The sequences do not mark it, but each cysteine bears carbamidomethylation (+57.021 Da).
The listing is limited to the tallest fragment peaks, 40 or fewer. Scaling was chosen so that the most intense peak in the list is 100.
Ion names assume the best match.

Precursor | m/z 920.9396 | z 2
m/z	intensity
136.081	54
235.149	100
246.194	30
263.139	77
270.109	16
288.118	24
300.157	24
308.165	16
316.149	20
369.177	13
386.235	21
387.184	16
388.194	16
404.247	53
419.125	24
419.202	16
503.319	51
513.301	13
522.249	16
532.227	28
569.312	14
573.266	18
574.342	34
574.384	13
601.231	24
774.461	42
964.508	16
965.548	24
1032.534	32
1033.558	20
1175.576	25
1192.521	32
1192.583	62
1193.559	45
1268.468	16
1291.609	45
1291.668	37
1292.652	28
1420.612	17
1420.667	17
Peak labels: 404.247 y4+, 503.319 y5+, 774.461 y8+, 1192.583 y11+, 1291.668 y12+, 263.139 b2+, 386.235 y4-H2O+, 1175.576 y11-NH3+, 270.109 internal ASE-H2O, 288.118 internal ASE, 316.149 internal SEV, 387.184 internal VASE, 419.125 internal CEE
Peptide candidates:
- YVASEVCEESIAVGTVK [highly likely]
Modified residues: only the fixed ones | Elemental formula: C79H129N19O29S | Monoisotopic mass: 1839.8924 Da | Backbone bonds with an ion: 6 of 16 | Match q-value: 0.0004 | Source protein: DNA (cytosine-5)-methyltransferase 3B (DNMT3B, Q9UBC3) | Protein positions: 601-617 | Precursor neutral mass: 1839.865 Da

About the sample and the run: Taxon: Homo sapiens. Deep one-shot shotgun proteome profiling of a human induced pluripotent stem cell line using a two-meter monolithic silica C18 capillary column without prefractionation. Measurements were done in triplicate to build a customized protein database; there are no experimental groups. Protease: trypsin. MS/MS acquired on TripleTOF 5600.